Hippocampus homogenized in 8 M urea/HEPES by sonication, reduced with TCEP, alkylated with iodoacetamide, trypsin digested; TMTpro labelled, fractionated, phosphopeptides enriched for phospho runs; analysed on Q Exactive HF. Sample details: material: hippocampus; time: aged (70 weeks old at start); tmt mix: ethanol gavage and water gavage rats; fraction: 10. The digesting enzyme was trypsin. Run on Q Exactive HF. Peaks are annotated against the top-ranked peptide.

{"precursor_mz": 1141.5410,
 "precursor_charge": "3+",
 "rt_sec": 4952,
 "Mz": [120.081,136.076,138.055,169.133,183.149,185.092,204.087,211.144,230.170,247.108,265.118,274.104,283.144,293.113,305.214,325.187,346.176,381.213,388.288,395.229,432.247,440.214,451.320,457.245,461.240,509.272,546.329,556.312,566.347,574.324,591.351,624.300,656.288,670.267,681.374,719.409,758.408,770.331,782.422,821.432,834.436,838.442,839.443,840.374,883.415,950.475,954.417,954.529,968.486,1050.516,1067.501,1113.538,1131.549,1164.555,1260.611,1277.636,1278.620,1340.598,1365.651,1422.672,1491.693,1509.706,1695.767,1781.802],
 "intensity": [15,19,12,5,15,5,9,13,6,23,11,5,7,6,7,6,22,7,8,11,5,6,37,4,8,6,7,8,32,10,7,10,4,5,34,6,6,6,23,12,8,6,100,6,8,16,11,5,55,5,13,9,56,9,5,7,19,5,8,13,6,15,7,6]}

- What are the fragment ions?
  839.443 is y5+, 1131.549 is y7+, 968.486 is y6+, 451.320 is y1+, 681.374 is y3+, 566.347 is y2+, 782.422 is y4+, 247.108 is b2-H2O+, 346.176 is b3-H2O+, 136.076 is Imm-Y, 1278.620 is y8+, 950.475 is y6-H2O+, 183.149 is internal PL-CO, 120.081 is Imm-F, 1509.706 is y11+, 1422.672 is y10+, 211.144 is internal PL, 821.432 is y5-H2O+, 395.229 is internal PLPS, 265.118 is b2+, 624.300 is internal PSPVQD, 574.324 is b5+, 1113.538 is y7-H2O+, 461.240 is b4+, 1365.651 is y9+, 556.312 is b5-H2O+, 546.329 is a5+, 381.213 is internal PSPV, 1695.767 is y13+, 305.214 is cleaved tag, 591.351 is internal PLPSPV, 293.113 is internal YE, 758.408 is b7+, 440.214 is internal PVQD, 325.187 is internal PVQ, 1491.693 is y11-H2O+, 509.272 is internal PSPVQ, 954.529 is b9+, 274.104 is internal SGE, 1260.611 is y8-H2O+, 185.092 is internal PS, 656.288 is internal PVQDSE

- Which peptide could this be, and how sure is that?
  YTVPLPSPVQDSENLSGESGSFYEGTDDK[TMTpro]
P(correct): 99%
Alternative assignments: none found